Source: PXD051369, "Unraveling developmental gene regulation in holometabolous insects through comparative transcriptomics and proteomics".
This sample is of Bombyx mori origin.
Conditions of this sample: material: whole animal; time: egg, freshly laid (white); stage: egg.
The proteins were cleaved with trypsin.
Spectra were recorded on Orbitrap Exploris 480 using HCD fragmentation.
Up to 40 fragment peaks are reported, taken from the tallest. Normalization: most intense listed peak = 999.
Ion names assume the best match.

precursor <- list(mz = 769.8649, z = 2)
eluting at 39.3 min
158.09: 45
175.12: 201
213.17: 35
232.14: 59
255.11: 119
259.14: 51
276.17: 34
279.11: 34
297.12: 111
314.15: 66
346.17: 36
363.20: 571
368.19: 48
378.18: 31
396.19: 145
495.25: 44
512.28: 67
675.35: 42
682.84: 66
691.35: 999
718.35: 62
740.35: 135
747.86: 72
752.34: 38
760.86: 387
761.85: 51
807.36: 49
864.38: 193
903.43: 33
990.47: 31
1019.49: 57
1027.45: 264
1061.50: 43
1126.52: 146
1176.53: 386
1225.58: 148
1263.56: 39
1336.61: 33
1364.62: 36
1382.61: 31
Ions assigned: 175.12 [y1]; 276.17 [y2]; 363.20 [y3]; 807.36 [y8]; 864.38 [y9]; 1027.45 [y10]; 1126.52 [y11]; 1225.58 [y12]; 691.35 [y13++]; 314.15 [b2]; 512.28 [b4]; 675.35 [b5]; 903.43 [b8]; 990.47 [b9]; 1061.50 [b10]; 1176.53 [b11]; 1263.56 [b12]; 1364.62 [b13]; 158.09 [y1-NH3]; 259.14 [y2-NH3]; 346.17 [y3-NH3]; 682.84 [y13-NH3++]; 297.12 [b2-NH3]; 396.19 [b3-NH3]; 495.25 [b4-NH3]; 760.86 [prec-H2O++]
Putative peptide: [+42.0106]-DRVVYGGNSADSTR - 85%
Mods: acetylation on the N-terminus
Elemental formula: C62H99N21O25
Monoisotopic mass: 1537.7121 Da
Intensity explained: 84%
Bond coverage: 12 of 13
Observed mass: 1537.715 Da